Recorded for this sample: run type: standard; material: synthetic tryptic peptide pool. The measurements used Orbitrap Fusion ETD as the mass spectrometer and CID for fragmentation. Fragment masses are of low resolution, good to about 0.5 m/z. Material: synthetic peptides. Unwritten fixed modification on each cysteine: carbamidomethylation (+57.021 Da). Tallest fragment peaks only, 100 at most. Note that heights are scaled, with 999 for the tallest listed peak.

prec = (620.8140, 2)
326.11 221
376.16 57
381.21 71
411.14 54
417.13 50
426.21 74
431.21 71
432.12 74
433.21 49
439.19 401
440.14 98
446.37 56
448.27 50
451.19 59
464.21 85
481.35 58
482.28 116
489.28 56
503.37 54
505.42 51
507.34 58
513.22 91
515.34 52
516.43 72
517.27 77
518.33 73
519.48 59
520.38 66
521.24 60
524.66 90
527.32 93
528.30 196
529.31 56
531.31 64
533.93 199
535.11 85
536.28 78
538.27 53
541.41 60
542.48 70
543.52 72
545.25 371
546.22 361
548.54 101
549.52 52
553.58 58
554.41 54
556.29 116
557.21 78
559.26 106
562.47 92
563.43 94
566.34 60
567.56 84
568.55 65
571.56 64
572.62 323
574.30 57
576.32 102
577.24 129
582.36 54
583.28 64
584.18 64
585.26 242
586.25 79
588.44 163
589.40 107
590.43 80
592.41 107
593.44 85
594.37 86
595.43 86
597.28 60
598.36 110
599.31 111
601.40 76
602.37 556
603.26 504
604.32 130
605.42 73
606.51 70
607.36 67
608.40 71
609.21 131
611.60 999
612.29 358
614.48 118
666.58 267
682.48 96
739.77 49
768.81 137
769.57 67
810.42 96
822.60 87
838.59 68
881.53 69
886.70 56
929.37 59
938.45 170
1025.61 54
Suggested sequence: SSQGAQSLTFSK
Estimated probability: 99%
Formula: C52H85N15O20 | Theoretical neutral mass: 1239.6095 Da | Cleavages seen: 8 of 11 | Neutral mass: 1239.613 Da | Peptide ends: one end was not made by the enzyme | Order not fixed by the main ion series: F10-K12
Assigned peaks:
  381.21 y3
  482.28 y4
  595.43 y5
  682.48 y6
  810.42 y7
  881.53 y8
  938.45 y9
  533.93 y10^2+
  431.21 b5
  559.26 b6
  464.21 y4-H2O
  577.24 y5-H2O or y11^2+
  611.60 p-H2O^2+